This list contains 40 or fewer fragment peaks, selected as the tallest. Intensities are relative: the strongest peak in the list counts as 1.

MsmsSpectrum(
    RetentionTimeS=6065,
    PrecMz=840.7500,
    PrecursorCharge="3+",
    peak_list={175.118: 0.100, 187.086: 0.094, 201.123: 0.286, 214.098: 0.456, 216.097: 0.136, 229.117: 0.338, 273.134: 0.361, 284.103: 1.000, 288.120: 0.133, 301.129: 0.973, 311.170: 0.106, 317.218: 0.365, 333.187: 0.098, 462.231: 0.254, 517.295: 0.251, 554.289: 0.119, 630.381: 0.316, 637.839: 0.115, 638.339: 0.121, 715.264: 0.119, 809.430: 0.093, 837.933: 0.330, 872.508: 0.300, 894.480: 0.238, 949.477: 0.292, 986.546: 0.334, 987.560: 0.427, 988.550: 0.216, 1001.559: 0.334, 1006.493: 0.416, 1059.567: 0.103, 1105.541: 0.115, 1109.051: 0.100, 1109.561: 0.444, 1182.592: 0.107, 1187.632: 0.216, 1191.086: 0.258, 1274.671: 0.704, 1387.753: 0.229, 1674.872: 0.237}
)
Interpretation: WNTDNTLGTEISWENKLAEGLK isolated at M+1 [likely, 65%]; WNTDN[Deamidated]TLGTEISWENKLAEGLK [long shot, 25%]
Taxon: Homo sapiens
Fragment annotation under the best match:
317.218	y3
517.295	y5
630.381	y6
872.508	y8
1001.559	y9
1187.632	y10
1274.671	y11
637.839	y11++
1387.753	y12
809.430	y14++
1674.872	y15
837.933	y15++
894.480	y16++
301.129	b2
284.103	b2-NH3
715.264	b6-NH3
273.134	a2
201.123	internal-IS
216.097	internal-NT
288.120	internal-GTE
638.339	y11++ isotope

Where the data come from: The sample analysed here came from Homo sapiens. The proteins were cleaved with trypsin. Ion dissociation was performed by HCD.